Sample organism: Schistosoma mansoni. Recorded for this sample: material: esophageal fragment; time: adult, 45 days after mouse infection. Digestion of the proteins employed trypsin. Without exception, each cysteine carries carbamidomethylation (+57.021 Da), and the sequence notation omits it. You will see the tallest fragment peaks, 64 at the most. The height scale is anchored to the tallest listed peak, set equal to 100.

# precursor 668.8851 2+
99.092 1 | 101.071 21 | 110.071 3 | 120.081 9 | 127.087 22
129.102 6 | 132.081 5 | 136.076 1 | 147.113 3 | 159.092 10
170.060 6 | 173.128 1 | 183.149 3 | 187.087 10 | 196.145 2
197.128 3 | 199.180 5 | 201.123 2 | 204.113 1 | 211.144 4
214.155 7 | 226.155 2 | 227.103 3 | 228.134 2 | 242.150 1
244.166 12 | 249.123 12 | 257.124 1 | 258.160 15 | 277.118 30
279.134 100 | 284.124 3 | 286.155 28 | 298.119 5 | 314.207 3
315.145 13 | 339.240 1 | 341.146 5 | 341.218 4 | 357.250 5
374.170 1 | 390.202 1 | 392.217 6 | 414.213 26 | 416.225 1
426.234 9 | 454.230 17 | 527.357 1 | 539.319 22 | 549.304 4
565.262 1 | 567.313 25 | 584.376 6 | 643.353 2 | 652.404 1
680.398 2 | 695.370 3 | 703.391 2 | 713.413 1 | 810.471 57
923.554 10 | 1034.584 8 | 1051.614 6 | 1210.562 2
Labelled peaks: 101.071 = imm Q, 129.102 = y1-H2O, 147.113 = y1, 159.092 = imm W, 226.155 = y2-H2O, 228.134 = GGL internal, 244.166 = y2, 258.160 = a2, 284.124 = PEG internal, 286.155 = b2, 339.240 = y3-H2O, 341.146 = PEGG internal, 341.218 = GGLL internal, 357.250 = y3, 414.213 = b3, 454.230 = PEGGL internal, 527.357 = y5, 567.313 = PEGGLL internal, 584.376 = y6, 713.413 = y7, 810.471 = y8, 923.554 = y9, 1034.584 = y10-NH3, 1051.614 = y10
Candidates:
- VWQIPEGGLLPK - high
Formula: C64H101N15O16 | Theoretical neutral mass: 1335.7551 Da | Share of listed intensity explained: 47% | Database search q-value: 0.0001 | Protein match: Coronin (A0A3Q0KCF9) | Species: Schistosoma mansoni | Observed mass: 1335.756 Da | Stretches of unproven order: V1-W2, G8-L9